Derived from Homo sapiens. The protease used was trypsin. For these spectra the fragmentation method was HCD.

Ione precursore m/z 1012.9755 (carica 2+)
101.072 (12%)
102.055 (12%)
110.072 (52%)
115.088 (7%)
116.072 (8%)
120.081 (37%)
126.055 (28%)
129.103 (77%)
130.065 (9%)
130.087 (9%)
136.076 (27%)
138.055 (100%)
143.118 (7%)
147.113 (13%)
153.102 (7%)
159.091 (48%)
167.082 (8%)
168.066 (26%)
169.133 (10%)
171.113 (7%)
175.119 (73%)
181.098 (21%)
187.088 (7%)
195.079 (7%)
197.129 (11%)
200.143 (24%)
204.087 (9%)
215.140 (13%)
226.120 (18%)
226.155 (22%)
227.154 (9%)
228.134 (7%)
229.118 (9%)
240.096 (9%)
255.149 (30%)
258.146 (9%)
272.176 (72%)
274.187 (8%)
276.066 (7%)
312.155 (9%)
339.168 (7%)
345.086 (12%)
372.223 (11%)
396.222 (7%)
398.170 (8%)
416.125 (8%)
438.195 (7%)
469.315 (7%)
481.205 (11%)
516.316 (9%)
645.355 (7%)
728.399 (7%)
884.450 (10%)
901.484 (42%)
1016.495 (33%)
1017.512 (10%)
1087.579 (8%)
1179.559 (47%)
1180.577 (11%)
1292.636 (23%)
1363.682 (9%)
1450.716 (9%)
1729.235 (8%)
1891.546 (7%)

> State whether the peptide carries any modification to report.
Yes. Reportable: carbamidomethylation on C4.

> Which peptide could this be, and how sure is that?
{"WIDC(cam)SALYDQQEELVR": "firm, 99%"}

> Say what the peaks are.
{"175.119": "y1", "272.176": "a2", "159.091": "imm. W", "1179.559": "y9", "901.484": "y7", "1016.495": "y8", "136.076": "imm. Y", "1292.636": "y10", "102.055": "imm. E", "101.072": "imm. Q", "884.450": "y7-NH3", "1450.716": "y12", "516.316": "y4", "1363.682": "y11", "274.187": "y2", "645.355": "y5"}

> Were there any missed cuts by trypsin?
Count: 0.

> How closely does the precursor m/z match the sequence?
The calculated m/z equals 1012.9727; accordingly, the error equals +2.7 ppm.

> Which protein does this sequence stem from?
Zinc finger protein GLIS3 (GLIS3, Q8NEA6), residues 349 to 364.